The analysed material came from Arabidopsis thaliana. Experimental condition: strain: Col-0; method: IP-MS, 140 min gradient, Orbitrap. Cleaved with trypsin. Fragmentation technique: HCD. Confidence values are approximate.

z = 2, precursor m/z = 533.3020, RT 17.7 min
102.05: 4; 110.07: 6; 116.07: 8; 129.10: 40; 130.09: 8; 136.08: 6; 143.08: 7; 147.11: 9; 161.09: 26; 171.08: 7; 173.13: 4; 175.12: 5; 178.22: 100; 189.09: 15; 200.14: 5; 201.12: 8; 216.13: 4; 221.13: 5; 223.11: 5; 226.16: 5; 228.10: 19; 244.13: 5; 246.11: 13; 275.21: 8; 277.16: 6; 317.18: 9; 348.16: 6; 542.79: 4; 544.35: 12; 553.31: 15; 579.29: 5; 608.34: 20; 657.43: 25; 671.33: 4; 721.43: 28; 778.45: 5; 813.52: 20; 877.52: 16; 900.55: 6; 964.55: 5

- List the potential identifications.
  TSGVLSM(+15.99)VKK (confidence 99%)

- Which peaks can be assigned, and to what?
  147.11: y1
275.21: y2
608.34: y5
721.43: y6
877.52: y8
964.55: y9
189.09: b2
246.11: b3
129.10: y1-18
130.09: y1-17
544.35: y5-64
657.43: y6-64
813.52: y8-64
900.55: y9-64
171.08: b2-18
228.10: b3-18
161.09: a2
244.13: internal SGV
348.16: internal LSM(+15.99)